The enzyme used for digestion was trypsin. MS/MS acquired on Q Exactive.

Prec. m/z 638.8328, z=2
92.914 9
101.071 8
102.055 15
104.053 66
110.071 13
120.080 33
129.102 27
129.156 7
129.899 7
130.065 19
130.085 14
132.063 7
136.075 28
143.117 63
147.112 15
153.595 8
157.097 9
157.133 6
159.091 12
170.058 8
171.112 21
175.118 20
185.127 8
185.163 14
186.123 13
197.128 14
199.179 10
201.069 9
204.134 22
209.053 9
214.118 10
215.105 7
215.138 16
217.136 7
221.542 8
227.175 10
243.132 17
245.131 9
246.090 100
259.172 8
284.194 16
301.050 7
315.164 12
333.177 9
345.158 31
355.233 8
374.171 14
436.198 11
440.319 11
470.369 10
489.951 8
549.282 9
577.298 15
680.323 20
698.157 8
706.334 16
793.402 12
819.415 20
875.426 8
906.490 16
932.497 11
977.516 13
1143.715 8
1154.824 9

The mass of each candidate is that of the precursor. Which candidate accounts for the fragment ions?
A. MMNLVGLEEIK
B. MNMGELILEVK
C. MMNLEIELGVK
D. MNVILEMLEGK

Answer: D (MNVILEMLEGK). b and y ions matched in the spectrum: 1 for A, 2 for B, 1 for C and 9 for D.

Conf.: very high
Assignments: immonium E (102.055) | immonium M (104.053) | y1-H2O (129.102) | y1-NH3 (130.085) | y1 (147.112) | y2-H2O (186.123) | y2 (204.134) | b2 (246.090) | y3-H2O (315.164) | y3 (333.177) | b3 (345.158) | internal LEM (374.171) | y5 (577.298) | y6 (706.334) | y7 (819.415) | y8 (932.497)